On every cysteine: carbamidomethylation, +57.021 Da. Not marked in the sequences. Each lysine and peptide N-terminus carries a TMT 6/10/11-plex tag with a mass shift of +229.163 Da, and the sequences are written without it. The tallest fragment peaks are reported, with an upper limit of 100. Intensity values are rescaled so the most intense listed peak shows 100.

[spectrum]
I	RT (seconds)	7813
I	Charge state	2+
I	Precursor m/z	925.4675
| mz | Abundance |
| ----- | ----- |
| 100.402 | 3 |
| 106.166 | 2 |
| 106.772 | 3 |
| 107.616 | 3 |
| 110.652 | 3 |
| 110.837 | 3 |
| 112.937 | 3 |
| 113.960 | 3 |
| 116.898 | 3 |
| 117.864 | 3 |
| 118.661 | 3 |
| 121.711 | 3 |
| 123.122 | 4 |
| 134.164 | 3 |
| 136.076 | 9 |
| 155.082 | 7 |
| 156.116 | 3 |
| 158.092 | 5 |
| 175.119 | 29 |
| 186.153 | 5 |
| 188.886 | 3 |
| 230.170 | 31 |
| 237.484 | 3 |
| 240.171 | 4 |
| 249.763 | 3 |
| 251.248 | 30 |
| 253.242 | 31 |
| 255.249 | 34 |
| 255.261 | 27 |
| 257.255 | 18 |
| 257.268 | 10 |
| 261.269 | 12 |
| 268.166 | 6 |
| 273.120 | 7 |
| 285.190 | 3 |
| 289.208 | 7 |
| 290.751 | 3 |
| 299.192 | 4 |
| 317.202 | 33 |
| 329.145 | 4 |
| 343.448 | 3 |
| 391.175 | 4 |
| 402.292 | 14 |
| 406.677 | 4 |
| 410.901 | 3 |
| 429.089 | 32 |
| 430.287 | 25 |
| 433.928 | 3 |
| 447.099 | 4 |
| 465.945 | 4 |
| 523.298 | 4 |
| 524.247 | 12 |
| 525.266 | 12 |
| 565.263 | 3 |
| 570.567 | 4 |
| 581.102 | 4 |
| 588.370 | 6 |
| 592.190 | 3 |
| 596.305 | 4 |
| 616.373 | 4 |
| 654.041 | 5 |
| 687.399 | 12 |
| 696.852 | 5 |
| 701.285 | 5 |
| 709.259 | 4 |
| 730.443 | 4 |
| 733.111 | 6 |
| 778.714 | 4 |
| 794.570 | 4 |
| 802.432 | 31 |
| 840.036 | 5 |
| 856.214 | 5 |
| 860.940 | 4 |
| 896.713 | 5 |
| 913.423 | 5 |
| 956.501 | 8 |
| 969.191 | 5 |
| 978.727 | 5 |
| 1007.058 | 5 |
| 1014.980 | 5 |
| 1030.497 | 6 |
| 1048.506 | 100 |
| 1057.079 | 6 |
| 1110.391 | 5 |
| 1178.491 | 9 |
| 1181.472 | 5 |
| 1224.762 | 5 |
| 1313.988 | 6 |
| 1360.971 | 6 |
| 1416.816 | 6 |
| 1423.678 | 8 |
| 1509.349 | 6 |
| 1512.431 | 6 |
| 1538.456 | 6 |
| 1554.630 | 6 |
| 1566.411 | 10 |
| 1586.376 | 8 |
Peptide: SLWADPGIQEAYDR (high, 99%)
Modifications: only the fixed ones
Calculated mass: 1848.9209 Da
Bond coverage: 8 of 13
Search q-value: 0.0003
Measured neutral mass: 1848.920 Da
Residues whose order the peaks leave open: P6-G7, I8-E10, A11-D13
Fragment ions:
175.119  y1
524.247  y4
1048.506  y9
317.202  b1
430.287  b2
616.373  b3
687.399  b4
802.432  b5
956.501  b7
158.092  y1-NH3
273.120  y2-NH3
1030.497  y9-H2O
289.208  a1
402.292  a2
588.370  a3
268.166  int(PGI)
329.145  int(QEA)
525.266  int(PGIQE)
596.305  int(PGIQEA)
136.076  Y immonium
230.170  cleaved tag

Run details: Sample: Cyprinodon variegatus. The sample: run type: fraction series; material: liver; sex: male; TMT mix: 5 ethinyl estradiol 100 ng/L pools and 5 solvent control (DMSO) pools; time: 7 days exposure. Digestion: trypsin. The peptides were measured on LTQ Orbitrap Elite.